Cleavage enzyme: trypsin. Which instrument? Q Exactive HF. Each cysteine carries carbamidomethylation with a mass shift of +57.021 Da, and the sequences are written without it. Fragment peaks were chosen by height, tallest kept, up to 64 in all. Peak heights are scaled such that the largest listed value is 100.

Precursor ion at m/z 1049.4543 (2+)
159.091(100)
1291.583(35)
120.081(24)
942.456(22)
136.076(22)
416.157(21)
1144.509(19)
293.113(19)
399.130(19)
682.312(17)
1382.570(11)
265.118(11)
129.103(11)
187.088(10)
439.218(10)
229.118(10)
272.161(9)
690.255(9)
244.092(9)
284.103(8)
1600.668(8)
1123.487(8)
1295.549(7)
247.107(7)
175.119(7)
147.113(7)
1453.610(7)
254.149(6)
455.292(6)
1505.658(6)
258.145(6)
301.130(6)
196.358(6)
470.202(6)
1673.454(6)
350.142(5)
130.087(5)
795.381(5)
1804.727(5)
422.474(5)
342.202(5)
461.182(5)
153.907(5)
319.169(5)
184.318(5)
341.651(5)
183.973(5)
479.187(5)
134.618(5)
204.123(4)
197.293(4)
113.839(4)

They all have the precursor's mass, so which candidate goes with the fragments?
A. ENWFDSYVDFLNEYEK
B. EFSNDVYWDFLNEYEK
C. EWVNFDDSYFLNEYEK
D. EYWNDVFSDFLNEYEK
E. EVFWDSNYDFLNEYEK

D. The b and y ions that match come to 6 for A, 5 for B, 5 for C, 10 for D and 6 for E.

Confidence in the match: firm, 99%
Peak annotations:
147.113 → y1
439.218 → y3
682.312 → y5
795.381 → y6
942.456 → y7
1144.509 → y9
1291.583 → y10
1505.658 → y12
293.113 → b2
479.187 → b3
129.103 → y1-H2O
130.087 → y1-NH3
258.145 → y2-H2O
461.182 → b3-H2O
690.255 → b5-H2O
1804.727 → b14-H2O
265.118 → a2
244.092 → internal NE
301.130 → internal WN
416.157 → internal WND
120.081 → immonium F
136.076 → immonium Y
159.091 → immonium W